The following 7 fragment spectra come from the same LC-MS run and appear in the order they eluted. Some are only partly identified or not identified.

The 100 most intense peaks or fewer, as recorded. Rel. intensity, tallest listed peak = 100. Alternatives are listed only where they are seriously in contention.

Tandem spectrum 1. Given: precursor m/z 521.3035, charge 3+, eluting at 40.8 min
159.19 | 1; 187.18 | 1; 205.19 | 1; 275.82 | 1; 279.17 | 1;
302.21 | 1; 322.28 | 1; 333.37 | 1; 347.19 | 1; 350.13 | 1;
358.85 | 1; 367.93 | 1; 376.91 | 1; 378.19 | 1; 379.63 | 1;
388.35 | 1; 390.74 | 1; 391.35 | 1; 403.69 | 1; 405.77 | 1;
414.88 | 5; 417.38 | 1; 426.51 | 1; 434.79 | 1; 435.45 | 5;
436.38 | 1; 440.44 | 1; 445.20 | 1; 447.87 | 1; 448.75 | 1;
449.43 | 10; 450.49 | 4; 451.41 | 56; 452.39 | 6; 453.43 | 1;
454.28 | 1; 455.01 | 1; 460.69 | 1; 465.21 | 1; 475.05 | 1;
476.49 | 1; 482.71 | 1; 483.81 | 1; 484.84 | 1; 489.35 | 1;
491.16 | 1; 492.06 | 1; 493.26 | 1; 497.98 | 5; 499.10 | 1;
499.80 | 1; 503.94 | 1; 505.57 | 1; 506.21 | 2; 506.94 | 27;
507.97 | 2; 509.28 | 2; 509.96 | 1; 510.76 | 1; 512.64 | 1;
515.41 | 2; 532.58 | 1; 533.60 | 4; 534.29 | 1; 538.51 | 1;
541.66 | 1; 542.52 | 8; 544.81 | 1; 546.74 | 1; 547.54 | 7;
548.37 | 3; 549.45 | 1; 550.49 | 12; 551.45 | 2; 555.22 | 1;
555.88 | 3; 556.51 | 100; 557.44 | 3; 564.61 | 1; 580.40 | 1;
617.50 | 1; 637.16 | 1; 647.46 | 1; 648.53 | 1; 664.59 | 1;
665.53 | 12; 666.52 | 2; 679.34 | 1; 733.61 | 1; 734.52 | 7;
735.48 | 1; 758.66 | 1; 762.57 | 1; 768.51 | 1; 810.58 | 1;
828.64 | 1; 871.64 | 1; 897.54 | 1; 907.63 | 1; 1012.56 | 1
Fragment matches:
* 451.41 = y1 +K[TMTpro]
* 550.49 = y2 +V
* 665.53 = y3 +D
* 414.88 = y4++ +Y
* 734.52 = b3 +K[TMTpro]DW
* 449.43 = b4++ +Y
* 506.94 = b5++ +D
* 556.51 = b6++ +V
* 497.98 = b5-H2O++
* 547.54 = b6-H2O++
* 452.39 = y1 iso1
* 551.45 = y2 iso1
* 666.52 = y3 iso1
* 735.48 = b3 iso1
Match: K[TMTpro]DWYDVK[TMTpro] (prob. 70%); or [TMTpro]-KDWYDVK[TMTpro] (prob. 15%); or something unlisted (prob. 15%)

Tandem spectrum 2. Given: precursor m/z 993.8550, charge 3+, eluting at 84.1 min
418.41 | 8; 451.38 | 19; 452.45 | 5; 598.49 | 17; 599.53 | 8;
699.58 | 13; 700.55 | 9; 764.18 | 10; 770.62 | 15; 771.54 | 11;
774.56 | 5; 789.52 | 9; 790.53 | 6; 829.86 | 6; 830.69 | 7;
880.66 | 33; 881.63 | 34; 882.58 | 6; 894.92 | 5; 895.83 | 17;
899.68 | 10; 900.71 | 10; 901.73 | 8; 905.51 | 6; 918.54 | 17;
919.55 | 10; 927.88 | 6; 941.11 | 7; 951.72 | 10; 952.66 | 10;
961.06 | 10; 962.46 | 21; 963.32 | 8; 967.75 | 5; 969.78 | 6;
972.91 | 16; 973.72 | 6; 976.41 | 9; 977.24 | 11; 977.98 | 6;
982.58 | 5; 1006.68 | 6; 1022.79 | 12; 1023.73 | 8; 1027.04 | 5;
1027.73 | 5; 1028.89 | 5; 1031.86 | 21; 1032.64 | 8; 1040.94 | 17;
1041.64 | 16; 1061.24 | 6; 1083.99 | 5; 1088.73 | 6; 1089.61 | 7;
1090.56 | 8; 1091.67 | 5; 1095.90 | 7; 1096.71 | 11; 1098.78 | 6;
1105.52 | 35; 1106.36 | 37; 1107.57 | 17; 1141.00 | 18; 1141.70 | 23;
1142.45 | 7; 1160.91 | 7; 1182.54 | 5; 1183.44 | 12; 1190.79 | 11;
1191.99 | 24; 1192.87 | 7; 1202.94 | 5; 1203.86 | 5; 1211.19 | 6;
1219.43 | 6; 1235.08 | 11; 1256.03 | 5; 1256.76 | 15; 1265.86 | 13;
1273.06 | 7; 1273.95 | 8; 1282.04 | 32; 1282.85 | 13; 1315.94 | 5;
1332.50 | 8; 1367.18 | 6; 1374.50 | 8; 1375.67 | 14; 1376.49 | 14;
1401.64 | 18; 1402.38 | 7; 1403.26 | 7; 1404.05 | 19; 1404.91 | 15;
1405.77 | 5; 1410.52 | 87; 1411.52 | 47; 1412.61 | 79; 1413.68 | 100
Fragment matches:
* 451.38 = y1 +K[TMTpro]
* 598.49 = y2 +F
* 699.58 = y3 +T
* 770.62 = y4 +A
* 899.68 = y5 +E
* 1027.73 = y6 +Q
* 1190.79 = y7 +Y
* 1031.86 = y14++
* 1160.91 = y16++ +EE
* 1282.04 = y18++ +NQ
* 418.41 = b1 +[TMTpro]-I
* 789.52 = b4 +NQE
* 918.54 = b5 +E
* 895.83 = b12++
* 977.24 = b13++ +Y
* 1040.94 = b14++ +Q
* 1105.52 = b15++ +E
* 1141.00 = b16++ +A
* 1191.99 = b17++ +T
* 452.45 = y1 iso1
* 599.53 = y2 iso1
* 790.53 = b4 iso1
* 919.55 = b5 iso1
Match: [TMTpro]-INQEEQ[Deamidated]RPVQMMYQEATFK[TMTpro] (prob. 35%); or [TMTpro]-INQEEQRPVQ[Deamidated]MMYQEATFK[TMTpro] (prob. 20%); or [TMTpro]-INQEEQRPVQMMYQ[Deamidated]EATFK[TMTpro] (prob. 10%); or [TMTpro]-IN[Deamidated]QEEQRPVQMMYQEATFK[TMTpro] (prob. 10%); or something unlisted (prob. 25%)

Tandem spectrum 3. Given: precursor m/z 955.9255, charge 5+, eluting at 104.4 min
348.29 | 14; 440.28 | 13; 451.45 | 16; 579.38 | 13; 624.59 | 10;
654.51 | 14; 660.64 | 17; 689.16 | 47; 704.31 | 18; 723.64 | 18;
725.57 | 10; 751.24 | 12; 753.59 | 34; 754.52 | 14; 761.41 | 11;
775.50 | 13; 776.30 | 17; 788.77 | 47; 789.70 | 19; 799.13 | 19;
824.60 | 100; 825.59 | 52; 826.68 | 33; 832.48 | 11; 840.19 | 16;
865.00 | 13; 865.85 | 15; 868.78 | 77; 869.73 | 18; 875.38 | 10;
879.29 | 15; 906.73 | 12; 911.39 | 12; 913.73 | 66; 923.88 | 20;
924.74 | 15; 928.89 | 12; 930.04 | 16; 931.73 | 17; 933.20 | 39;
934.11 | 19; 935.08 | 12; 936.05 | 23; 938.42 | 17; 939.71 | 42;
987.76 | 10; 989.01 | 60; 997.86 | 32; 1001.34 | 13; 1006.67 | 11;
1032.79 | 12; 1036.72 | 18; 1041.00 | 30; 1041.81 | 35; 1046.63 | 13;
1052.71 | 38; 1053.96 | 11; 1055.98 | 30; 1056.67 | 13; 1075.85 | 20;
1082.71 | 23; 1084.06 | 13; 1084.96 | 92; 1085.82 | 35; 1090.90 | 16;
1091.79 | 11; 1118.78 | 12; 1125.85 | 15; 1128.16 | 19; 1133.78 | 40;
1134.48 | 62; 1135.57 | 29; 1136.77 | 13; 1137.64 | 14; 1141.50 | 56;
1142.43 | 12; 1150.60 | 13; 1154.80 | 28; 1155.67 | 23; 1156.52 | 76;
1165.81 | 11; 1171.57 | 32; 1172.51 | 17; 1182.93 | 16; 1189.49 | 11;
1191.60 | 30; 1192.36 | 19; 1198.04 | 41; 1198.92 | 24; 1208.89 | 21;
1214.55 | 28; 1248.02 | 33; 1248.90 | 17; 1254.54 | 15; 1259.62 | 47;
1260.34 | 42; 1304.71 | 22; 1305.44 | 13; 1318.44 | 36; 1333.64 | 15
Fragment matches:
* 451.45 = y1 +K[TMTpro]
* 868.78 = y10++
* 933.20 = y11++ +E
* 997.86 = y12++ +E
* 1141.50 = y15++ +ISS
* 1198.04 = y16++ +L
* 1254.54 = y17++ +I
* 1333.64 = y19++ +GT
* 1052.71 = y21+++ +GK[TMTpro]
* 1133.78 = y23+++ +ED
* 1171.57 = y24+++ +I
* 654.51 = b3 +[TMTpro]-FAM
* 753.59 = b4 +V
* 824.60 = b5 +A
* 1036.72 = b7 +PD
* 1055.98 = b14++
* 1191.60 = b17++ +GTI
* 1248.02 = b18++ +L
* 1304.71 = b19++ or y18++
* 754.52 = b4 iso1
* 825.59 = b5 iso1
Match: [TMTpro]-FAMVAPDVQIEDGK[TMTpro]GTILISSEEGETEANNHK[TMTpro]K[TMTpro] with an M+1 precursor (prob. 65%); or [TMTpro]-FAMVAPDVQIEDGK[TMTpro]GTILISSEEGETEANN[Deamidated]HK[TMTpro]K[TMTpro] (prob. 20%); or [TMTpro]-FAMVAPDVQIEDGK[TMTpro]GTILISSEEGETEAN[Deamidated]NHK[TMTpro]K[TMTpro] (prob. 15%)

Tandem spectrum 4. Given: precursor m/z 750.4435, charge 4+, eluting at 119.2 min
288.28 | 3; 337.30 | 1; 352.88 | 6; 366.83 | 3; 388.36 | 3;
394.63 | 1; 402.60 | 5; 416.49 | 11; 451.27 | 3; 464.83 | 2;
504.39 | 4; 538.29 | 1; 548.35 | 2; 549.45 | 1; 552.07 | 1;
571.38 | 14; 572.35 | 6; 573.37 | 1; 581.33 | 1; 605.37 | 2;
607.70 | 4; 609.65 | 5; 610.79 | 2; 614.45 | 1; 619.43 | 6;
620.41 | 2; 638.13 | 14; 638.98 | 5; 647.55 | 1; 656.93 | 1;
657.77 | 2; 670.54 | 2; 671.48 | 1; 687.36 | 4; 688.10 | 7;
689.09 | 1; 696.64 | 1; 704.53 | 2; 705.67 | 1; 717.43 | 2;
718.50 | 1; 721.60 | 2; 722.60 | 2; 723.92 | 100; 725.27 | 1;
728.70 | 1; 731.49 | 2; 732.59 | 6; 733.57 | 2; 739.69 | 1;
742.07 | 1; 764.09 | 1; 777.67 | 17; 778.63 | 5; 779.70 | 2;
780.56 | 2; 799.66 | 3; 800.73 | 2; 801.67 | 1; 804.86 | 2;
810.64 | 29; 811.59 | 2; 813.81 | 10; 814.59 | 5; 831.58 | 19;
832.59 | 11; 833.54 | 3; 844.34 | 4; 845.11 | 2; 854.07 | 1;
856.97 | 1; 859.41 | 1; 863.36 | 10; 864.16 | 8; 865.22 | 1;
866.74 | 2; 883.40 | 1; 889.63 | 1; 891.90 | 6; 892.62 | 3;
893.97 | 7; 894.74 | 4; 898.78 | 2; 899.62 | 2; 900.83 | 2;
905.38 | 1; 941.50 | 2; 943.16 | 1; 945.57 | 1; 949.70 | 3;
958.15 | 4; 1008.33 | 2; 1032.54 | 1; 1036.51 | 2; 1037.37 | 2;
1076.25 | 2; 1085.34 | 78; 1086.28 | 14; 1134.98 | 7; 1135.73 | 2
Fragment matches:
* 288.28 = y2 +IR
* 571.38 = y5 +PAD
* 638.13 = y9++
* 504.39 = b2 +AK[TMTpro]
* 619.43 = b3 +D
* 732.59 = b4 +I
* 831.58 = b5 +V
* 416.49 = b5++
* 813.81 = b13++
* 863.36 = b14++ +V
* 810.64 = b18+++
* 572.35 = y5 iso1
* 620.41 = b3 iso1
* 733.57 = b4 iso1
* 832.59 = b5 iso1
Match: AK[TMTpro]DIVPGDIVEIAVGDK[TMTpro]VPADIR (prob. 99%)
Intensity explained: 27%
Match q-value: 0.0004
Order not shown by the fragments: A1-K2, P6-A13, G15-V18, P19-D21, I22-R23

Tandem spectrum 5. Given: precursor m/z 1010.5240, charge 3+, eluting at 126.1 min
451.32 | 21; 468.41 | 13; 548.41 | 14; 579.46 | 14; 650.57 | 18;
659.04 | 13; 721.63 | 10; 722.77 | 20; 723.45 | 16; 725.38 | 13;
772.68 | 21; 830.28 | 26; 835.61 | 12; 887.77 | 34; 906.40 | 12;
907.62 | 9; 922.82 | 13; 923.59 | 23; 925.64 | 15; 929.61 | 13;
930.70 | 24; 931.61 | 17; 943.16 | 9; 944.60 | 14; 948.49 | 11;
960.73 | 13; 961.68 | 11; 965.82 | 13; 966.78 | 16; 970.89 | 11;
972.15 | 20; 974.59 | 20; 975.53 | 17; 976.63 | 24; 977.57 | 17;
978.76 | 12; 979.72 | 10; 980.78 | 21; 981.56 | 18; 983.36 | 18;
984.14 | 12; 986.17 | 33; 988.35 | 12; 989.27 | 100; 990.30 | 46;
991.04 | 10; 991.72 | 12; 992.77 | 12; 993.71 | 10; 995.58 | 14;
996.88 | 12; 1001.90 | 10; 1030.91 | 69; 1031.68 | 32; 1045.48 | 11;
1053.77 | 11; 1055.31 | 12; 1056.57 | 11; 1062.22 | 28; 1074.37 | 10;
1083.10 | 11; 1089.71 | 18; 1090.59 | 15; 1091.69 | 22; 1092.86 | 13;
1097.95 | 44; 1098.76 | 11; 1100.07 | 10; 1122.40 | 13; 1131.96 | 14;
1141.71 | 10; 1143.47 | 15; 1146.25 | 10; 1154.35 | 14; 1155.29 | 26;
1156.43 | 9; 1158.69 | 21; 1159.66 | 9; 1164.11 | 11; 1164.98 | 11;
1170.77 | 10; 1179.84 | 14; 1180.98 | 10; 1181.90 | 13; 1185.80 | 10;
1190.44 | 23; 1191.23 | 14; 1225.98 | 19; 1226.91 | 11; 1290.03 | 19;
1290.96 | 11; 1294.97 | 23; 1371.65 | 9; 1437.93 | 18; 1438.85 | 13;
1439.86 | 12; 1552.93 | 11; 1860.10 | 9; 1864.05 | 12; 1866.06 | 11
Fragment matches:
* 451.32 = y1 +K[TMTpro]
* 579.46 = y2 +Q
* 650.57 = y3 +A
* 721.63 = y4 +A
* 835.61 = y5 +N
* 906.40 = y6 +A
* 925.64 = y14++
* 1185.80 = y18++
* 1179.84 = b7
* 659.04 = b8++ +H
* 772.68 = b10++ +QV
* 830.28 = b11++ +D
* 887.77 = b12++ +D
* 1062.22 = b15++ +AMM[Oxidation]
* 1097.95 = b16++ +A
* 1190.44 = b18++ +NA
* 1225.98 = b19++ +A
* 1030.91 = y16-H2O++ or y16-NH3++
* 1180.98 = b7 iso1
Match: [TMTpro]-ILQEYVEHQVDDAMM[Oxidation]ANAAQK[TMTpro] with an M+1 precursor (prob. 90%); or [TMTpro]-ILQEYVEHQVDDAM[Oxidation]MANAAQK[TMTpro] with an M+1 precursor (prob. 5%)
Intensity explained: 24%
Order not shown by the fragments: I1-Q3, E4-E7, Q9-V10, A13-M15

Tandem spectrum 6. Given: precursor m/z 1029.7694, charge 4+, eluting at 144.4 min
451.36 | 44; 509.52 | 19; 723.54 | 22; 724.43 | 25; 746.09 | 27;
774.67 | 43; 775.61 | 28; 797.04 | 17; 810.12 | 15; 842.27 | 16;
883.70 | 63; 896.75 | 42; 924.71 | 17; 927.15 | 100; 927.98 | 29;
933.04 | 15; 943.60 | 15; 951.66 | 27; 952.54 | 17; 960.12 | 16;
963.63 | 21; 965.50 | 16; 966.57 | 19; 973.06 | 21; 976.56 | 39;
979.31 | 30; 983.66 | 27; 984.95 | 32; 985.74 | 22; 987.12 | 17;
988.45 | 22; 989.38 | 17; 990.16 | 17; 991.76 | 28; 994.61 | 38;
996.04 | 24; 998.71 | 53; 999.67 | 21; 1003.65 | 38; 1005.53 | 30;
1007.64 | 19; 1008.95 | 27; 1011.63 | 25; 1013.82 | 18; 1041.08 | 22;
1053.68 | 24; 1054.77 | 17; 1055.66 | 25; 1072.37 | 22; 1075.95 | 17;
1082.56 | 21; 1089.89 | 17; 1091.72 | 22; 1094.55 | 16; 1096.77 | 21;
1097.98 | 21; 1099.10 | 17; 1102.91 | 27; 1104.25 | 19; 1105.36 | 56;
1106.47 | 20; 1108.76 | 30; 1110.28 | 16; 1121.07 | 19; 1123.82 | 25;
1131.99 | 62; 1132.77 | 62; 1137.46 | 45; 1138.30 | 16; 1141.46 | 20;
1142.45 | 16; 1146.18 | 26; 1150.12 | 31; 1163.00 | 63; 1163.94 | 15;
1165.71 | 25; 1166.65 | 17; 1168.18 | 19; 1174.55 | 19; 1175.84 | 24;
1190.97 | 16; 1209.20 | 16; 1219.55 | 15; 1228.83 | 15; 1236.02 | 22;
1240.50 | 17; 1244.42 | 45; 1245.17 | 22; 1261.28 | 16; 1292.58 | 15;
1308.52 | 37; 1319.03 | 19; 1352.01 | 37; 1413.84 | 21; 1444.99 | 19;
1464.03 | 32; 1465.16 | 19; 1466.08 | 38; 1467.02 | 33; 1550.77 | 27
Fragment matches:
* 451.36 = y1 +K[TMTpro]
* 774.67 = y4 +PLL
* 883.70 = y12++
* 927.15 = y13++ +S
* 1105.36 = y16++ +ENL
* 1163.00 = y17++ +D
* 1244.42 = y18++ +Y
* 1308.52 = y19++ +Q
* 1352.01 = y20++ +S
* 1444.99 = y22++ +DA
* 951.66 = b7
* 1413.84 = b11
* 1131.99 = b18++
* 1175.84 = b19++ +S
* 952.54 = b7 iso1
Match: [TMTpro]-GQEAGGFFEDASQYDENLSFQDMNLSRPLLK[TMTpro] with an M+1 precursor (prob. 80%); or [TMTpro]-GQEAGGFFEDASQYDEN[Deamidated]LSFQDMNLSRPLLK[TMTpro] (prob. 15%)

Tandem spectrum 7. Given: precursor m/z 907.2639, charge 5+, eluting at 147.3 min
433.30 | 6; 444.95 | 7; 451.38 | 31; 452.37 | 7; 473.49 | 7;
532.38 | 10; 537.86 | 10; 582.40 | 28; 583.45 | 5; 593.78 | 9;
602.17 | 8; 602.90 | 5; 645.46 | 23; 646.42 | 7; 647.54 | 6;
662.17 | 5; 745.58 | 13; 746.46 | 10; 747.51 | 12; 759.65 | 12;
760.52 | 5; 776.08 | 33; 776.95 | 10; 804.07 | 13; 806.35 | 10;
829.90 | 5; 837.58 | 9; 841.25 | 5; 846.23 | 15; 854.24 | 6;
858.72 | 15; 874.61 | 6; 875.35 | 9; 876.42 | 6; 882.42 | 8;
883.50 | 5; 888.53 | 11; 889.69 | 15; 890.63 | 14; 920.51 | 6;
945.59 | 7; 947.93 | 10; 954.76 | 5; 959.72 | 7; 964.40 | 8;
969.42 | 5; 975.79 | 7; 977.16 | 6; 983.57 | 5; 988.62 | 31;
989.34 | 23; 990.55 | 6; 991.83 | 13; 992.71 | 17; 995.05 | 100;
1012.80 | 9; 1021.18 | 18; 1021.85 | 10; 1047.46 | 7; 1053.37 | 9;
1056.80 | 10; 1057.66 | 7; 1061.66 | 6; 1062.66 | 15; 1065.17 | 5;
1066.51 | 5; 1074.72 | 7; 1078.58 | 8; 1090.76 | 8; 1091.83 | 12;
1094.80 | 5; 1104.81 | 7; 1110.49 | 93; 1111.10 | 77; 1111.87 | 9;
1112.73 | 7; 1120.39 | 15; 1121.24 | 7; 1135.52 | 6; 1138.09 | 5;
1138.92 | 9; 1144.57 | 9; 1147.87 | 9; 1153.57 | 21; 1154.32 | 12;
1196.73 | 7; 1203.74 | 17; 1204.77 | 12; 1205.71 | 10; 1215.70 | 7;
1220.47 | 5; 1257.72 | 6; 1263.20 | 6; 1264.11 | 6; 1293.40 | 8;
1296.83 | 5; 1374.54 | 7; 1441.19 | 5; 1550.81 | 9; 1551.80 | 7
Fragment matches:
* 451.38 = y1 +K[TMTpro]
* 582.40 = y2 +M
* 745.58 = y3 +Y
* 874.61 = y4 +E
* 1550.81 = y10
* 776.08 = y10++
* 1091.83 = y13++ +AQK[TMTpro]
* 1120.39 = y14++ +G
* 804.07 = y16+++ +GI
* 947.93 = y19+++ +FWV
* 1110.49 = y23+++
* 1153.57 = y24+++ +E
* 433.30 = b1 +[TMTpro]-Q
* 532.38 = b2 +V
* 645.46 = b3 +I
* 759.65 = b4 +N
* 888.53 = b5 +E
* 1074.72 = b7 +GE
* 1203.74 = b8 +E
* 1090.76 = b16++
* 1138.09 = b17-H2O++
* 452.37 = y1 iso1
* 583.45 = y2 iso1
* 646.42 = b3 iso1
* 760.52 = b4 iso1
* 1204.77 = b8 iso1
Match: [TMTpro]-QVINEGEEPENFFWVGIGAQK[TMTpro]PYDDDAEYMK[TMTpro] with an M+1 precursor (prob. 95%)
Intensity explained: 34%
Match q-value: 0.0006
Order not shown by the fragments: G6-E7, P9-F12, F13-V15, A19-K21, P22-A27

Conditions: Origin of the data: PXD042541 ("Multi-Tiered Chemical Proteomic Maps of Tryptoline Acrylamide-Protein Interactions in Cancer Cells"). The sample was prepared from Homo sapiens. Protease: trypsin. Method used for fragmentation: CID. Fragment m/z values are accurate only to about 0.5.